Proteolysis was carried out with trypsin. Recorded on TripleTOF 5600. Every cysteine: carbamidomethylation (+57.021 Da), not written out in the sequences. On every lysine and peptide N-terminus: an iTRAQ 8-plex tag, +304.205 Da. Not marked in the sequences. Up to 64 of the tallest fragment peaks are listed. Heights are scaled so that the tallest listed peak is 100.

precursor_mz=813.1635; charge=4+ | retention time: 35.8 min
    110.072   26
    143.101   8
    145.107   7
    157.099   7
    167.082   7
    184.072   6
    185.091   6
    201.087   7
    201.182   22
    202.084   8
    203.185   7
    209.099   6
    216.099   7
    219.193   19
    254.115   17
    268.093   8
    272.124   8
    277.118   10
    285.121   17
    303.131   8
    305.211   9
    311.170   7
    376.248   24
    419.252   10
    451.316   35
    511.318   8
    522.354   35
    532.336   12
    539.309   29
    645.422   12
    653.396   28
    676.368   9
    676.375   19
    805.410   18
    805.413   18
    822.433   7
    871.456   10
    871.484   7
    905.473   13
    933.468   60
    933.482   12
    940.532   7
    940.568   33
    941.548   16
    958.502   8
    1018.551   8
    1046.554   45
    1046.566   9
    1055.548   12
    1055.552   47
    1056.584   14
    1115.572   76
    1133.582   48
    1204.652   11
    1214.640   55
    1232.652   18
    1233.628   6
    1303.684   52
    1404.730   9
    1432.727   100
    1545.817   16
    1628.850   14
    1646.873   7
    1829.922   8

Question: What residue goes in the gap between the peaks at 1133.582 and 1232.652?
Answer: They sit 99.070 apart, and that matches valine (V) (residue mass 99.068).

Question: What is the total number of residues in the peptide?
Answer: It has 24 residues.

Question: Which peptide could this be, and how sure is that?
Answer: AYHEQLSVAEITNSAFEPSSMMAK
Match probability: 99%

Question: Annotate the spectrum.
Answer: 451.316 y1, 522.354 y2, 653.396 y3, 871.456 y5, 958.502 y6, 1055.552 y7, 376.248 b1, 539.309 b2, 676.375 b3, 805.413 b4, 933.468 b5, 1046.554 b6, 1133.582 b7, 1232.652 b8, 1303.684 b9, 1432.727 b10, 1545.817 b11, 1646.873 b12, 1115.572 b7-H2O, 1214.640 b8-H2O, 1628.850 b12-H2O, 1829.922 b14-H2O, 511.318 a2, 905.473 a5, 1204.652 a8, 1404.730 a10, 167.082 internal PS-H2O, 185.091 internal PS, 201.087 internal AE, 216.099 internal TN, 254.115 internal PSS-H2O, 272.124 internal PSS, 277.118 internal FE, 303.131 internal TNS, 110.072 H immonium, 305.211 tag ion

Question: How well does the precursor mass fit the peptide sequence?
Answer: Taking 813.1650 as the calculated m/z, the error equals -1.8 ppm.

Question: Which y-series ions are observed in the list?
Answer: y1, y2, y3, y5, y6 and y7.